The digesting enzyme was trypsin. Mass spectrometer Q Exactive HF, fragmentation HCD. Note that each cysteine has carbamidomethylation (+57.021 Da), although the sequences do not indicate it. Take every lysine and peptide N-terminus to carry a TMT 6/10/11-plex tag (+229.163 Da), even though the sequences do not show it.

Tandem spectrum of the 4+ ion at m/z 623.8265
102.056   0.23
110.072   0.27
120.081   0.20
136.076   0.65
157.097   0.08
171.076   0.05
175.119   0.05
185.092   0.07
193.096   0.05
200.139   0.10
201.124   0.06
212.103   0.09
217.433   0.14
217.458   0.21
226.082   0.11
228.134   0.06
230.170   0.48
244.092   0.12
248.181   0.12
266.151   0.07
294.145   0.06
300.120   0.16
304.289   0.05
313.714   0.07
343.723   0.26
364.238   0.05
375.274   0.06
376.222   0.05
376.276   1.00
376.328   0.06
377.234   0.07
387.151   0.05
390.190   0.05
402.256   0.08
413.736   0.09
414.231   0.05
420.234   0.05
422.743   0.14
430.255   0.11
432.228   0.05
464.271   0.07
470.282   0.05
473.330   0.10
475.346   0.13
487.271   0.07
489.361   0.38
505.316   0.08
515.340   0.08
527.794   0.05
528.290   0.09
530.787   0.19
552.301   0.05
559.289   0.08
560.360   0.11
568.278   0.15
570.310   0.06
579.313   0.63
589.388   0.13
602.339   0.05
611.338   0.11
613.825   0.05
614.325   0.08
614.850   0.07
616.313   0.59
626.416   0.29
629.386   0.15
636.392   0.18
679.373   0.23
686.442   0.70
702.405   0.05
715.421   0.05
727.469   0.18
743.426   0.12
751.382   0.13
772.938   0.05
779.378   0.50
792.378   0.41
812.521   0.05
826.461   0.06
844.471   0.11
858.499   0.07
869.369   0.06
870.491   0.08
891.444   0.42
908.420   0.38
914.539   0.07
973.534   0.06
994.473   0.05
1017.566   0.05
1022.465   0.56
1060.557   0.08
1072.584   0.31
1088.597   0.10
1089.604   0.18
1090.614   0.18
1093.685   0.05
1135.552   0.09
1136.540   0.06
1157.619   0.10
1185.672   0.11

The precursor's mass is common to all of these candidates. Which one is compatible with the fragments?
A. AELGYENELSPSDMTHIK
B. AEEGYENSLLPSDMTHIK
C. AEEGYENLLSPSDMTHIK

Choice C (AEEGYENLLSPSDMTHIK). Totals of matched b and y ions: 16 for A, 19 for B and 21 for C.

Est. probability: 0.99
Peak labels: 376.276 y1 | 489.361 y2 | 626.416 y3 | 313.714 y3²⁺ | 727.469 y4 | 364.238 y4²⁺ | 858.499 y5 | 973.534 y6 | 487.271 y6²⁺ | 1060.557 y7 | 530.787 y7²⁺ | 1157.619 y8 | 579.313 y8²⁺ | 679.373 y10²⁺ | 430.255 b2 | 559.289 b3 | 616.313 b4 | 779.378 b5 | 908.420 b6 | 1022.465 b7 | 1135.552 b8 | 570.310 y8-H2O²⁺ | 613.825 y9-H2O²⁺ | 402.256 a2 | 751.382 a5 | 994.473 a7 | 157.097 internal SP-CO | 185.092 internal SP | 200.139 internal NL-CO | 201.124 internal LS | 226.082 internal EN-H2O | 228.134 internal NL | 244.092 internal EN | 300.120 internal PSD | 387.151 internal SPSD | 102.056 imm. E | 110.072 imm. H | 136.076 imm. Y | 230.170 tag ion | 614.325 y9-H2O²⁺+i
Another precursor seems to contribute: TALNNTLDLPNVK/3 at m/z 624.37, with 475.346 y2 | 515.340 b3 | 589.388 y3 | 629.386 b4 | 686.442 y4 | 743.426 b5 | 844.471 b6 | 1072.584 b8 | 1185.672 b9